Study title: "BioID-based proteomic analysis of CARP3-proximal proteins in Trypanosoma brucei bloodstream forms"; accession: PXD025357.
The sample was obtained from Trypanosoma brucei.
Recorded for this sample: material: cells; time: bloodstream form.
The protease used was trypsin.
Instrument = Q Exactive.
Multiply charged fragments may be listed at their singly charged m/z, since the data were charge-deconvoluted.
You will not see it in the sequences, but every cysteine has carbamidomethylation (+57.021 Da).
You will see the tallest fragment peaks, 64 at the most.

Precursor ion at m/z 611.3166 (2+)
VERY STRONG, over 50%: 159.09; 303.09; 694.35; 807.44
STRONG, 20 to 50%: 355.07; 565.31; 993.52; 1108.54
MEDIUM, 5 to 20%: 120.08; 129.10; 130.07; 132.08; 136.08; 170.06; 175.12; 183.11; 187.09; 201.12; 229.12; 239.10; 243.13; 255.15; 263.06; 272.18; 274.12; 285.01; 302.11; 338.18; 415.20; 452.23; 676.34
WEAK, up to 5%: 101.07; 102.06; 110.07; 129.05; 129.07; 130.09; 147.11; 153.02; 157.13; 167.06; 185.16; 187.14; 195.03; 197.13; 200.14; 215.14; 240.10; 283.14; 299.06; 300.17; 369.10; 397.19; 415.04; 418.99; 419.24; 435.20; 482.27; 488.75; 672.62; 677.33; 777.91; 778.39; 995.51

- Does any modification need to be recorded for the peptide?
  Nope.

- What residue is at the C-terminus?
  That is arginine (R).

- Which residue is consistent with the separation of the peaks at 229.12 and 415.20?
  The difference is 186.08, which corresponds to tryptophan (W), residue mass 186.08.

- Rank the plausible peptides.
  IDWLELNYR (0.99)

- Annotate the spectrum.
  - 102.06: Imm-E
- 136.08: Imm-Y
- 159.09: Imm-W
- 175.12: y_1
- 201.12: a_2
- 215.14: internal LE-CO
- 229.12: b_2
- 243.13: internal LE
- 272.18: internal WL-CO
- 274.12: internal DW-CO
- 300.17: internal WL
- 302.11: internal DW
- 338.18: y_2
- 397.19: b_3-H2O
- 415.20: b_3
- 435.20: y_3-NH3
- 452.23: y_3
- 488.75: y_7-NH3^2
- 565.31: y_4
- 676.34: y_5-H2O
- 677.33: y_5-NH3
- 694.35: y_5
- 807.44: y_6
- 993.52: y_7
- 1108.54: y_8

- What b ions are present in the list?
  b2 and b3.